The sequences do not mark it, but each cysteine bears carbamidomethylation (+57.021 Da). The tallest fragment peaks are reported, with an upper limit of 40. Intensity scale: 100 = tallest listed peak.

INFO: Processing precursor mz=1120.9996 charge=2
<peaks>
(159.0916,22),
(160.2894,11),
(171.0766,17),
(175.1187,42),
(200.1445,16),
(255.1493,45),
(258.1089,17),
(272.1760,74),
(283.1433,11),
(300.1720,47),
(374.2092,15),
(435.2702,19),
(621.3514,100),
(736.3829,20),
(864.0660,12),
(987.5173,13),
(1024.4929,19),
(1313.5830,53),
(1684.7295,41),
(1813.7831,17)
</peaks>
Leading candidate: WLQEGGQECECKDWFLR
P(correct): 99%
Calculated mass: 2239.9779 Da; Mass error: +3.0 ppm; Share of listed intensity explained: 77%; Cleavages seen: 9 of 16; Source protein: C-X-C motif chemokine 17 (CXCL17, Q6UXB2); Residues: 42-58
Peaks accounted for:
<peaks>
(159.0916,22) "Imm-W",
(160.2894,11) "?",
(171.0766,17) "?",
(175.1187,42) "y1",
(200.1445,16) "?",
(255.1493,45) "?",
(258.1089,17) "internal QE",
(272.1760,74) "a2",
(283.1433,11) "?",
(300.1720,47) "b2",
(374.2092,15) "?",
(435.2702,19) "y3",
(621.3514,100) "y4",
(736.3829,20) "y5",
(864.0660,12) "?",
(987.5173,13) "?",
(1024.4929,19) "y7",
(1313.5830,53) "y9",
(1684.7295,41) "y13",
(1813.7831,17) "y14"
</peaks>

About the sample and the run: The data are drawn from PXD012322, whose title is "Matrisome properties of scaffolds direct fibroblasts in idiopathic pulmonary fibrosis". The origin of the sample is Homo sapiens. Protease: trypsin. Peptides were fragmented with HCD and the spectra were recorded on Q Exactive.